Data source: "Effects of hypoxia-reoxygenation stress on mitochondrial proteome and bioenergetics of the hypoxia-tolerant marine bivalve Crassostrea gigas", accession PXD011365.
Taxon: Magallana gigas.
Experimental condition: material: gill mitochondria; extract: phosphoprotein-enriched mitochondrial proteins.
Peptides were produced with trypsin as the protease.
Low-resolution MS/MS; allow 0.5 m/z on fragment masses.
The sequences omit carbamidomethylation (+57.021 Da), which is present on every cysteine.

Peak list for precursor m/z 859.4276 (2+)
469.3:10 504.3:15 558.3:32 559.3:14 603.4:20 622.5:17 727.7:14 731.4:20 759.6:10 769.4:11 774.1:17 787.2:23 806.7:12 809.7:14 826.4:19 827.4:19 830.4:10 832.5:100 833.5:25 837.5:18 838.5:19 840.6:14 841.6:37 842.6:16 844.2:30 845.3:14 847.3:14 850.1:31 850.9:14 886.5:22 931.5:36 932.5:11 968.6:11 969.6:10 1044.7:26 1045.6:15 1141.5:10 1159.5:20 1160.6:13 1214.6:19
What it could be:
* VTDDQDLVTQVQQTK (probable)
Elemental formula: C71H120N20O29; Cleavages seen: 8 of 14; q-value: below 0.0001; Residues the ladder does not order: V1-T2, D3-Q5, Q12-K15
Fragment assignments:
  504.3 y4
  559.3 b5
  603.4 y5
  731.4 y6
  759.6 y13^2
  769.4 b7-18
  832.5 y7
  833.5 y7+i
  850.1 precursor-18^2
  886.5 b8
  931.5 y8
  932.5 y8+i
  1044.7 y9
  1045.6 y9+i
  1214.6 b11